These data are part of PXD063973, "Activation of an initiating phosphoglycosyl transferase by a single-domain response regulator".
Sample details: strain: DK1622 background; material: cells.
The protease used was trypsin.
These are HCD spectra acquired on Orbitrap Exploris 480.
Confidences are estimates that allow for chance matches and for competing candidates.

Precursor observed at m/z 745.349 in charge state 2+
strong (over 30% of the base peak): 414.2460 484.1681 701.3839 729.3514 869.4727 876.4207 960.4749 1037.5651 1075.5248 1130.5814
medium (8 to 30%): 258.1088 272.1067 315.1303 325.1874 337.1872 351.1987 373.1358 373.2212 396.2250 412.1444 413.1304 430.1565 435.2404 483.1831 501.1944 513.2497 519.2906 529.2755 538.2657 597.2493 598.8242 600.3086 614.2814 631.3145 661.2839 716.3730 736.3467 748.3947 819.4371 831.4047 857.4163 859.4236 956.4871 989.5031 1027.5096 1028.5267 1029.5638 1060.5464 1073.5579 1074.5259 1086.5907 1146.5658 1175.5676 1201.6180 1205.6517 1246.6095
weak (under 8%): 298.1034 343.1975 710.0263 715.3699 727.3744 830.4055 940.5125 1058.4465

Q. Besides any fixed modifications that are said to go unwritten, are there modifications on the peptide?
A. Modifications to report: none.

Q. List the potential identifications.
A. QDADAIFEADPAAR - 99%

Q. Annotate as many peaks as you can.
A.
m/z 876.4207: y8
m/z 414.2460: y4
m/z 729.3514: y7
m/z 484.1681: b5-NH3
m/z 989.5031: y9
m/z 413.1304: b4-NH3
m/z 736.3467: precursor-H2O++
m/z 600.3086: y6
m/z 1060.5464: y10
m/z 501.1944: b5
m/z 1175.5676: y11
m/z 1246.6095: y12
m/z 373.1358: internal-DADA
m/z 529.2755: y5
m/z 315.1303: b3
m/z 412.1444: b4-H2O
m/z 258.1088: internal-ADA
m/z 614.2814: b6
m/z 483.1831: b5-H2O
m/z 597.2493: b6-NH3
m/z 430.1565: b4
m/z 1058.4465: b10-H2O
m/z 298.1034: b3-NH3
Probable co-eluting peptide: GTMAGLTLDNDAVGR [z=2] - y6 631.3145, y8 859.4236, y9 960.4749, y10 1073.5579, y11 1130.5814, y12 1201.6180